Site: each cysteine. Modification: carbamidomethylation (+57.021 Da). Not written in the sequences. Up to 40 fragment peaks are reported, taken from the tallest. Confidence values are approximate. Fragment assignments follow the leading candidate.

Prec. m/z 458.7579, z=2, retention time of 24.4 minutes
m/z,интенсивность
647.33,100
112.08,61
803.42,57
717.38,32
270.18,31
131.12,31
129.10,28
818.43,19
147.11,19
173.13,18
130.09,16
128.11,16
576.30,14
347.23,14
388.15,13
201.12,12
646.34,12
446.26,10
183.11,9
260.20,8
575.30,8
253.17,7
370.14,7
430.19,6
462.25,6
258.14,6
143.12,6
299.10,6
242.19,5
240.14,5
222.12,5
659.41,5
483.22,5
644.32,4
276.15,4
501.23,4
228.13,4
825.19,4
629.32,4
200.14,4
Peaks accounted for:
129.10  y1-H2O
130.09  y1-NH3
147.11  y1
173.13  int(SL-CO)
183.11  int(SL-H2O)
201.12  int(SL)
228.13  b4(2+)
242.19  a2
260.20  y2
270.18  b2
347.23  y3
388.15  int(ANDS)
430.19  int(NDSL)
462.25  y4
576.30  y5
629.32  y6-H2O
647.33  y6
803.42  y7
Rank 1: LK(fo)ANDSLK - likely, 80%; (fo)-LKANDSLK - unlikely, 10%
Neutral mass: 915.501 Da

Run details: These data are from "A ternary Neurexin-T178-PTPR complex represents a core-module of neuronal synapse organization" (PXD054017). Species listed for the study: Mus musculus and Rattus norvegicus. The sample was digested using trypsin.